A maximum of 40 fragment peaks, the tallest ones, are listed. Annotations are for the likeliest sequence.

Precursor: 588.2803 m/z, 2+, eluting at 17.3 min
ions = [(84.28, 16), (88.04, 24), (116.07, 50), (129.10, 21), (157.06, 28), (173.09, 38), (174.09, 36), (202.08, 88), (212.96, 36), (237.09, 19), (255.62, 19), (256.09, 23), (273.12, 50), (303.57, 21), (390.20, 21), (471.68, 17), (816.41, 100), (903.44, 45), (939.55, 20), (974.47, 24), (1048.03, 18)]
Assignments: {"y3+ +NEK": 390.20, "y7+": 816.41, "y8+ +S": 903.44, "y9+ +A": 974.47, "b2+ +NS": 202.08, "b3+ +A": 273.12, "y1-H2O+": 129.10, "b3-NH3+": 256.09, "a2+": 174.09}
Best match: NSASPSELNEK (confidence 0.90)
Elemental formula: C47H78N14O21 | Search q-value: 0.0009 | Neutral mass: 1174.546 Da | Residues whose order the peaks leave open: N1-S2, P5-L8, N9-K11

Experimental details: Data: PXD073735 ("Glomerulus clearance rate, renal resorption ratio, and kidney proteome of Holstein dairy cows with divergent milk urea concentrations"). Species of origin: Bos taurus. Sample conditions: strain: German Holstein; material: kidney cortex and medulla; medium: total mixed ration, 15% crude protein. Proteolysis: trypsin. For these measurements the instrument was Q Exactive HF.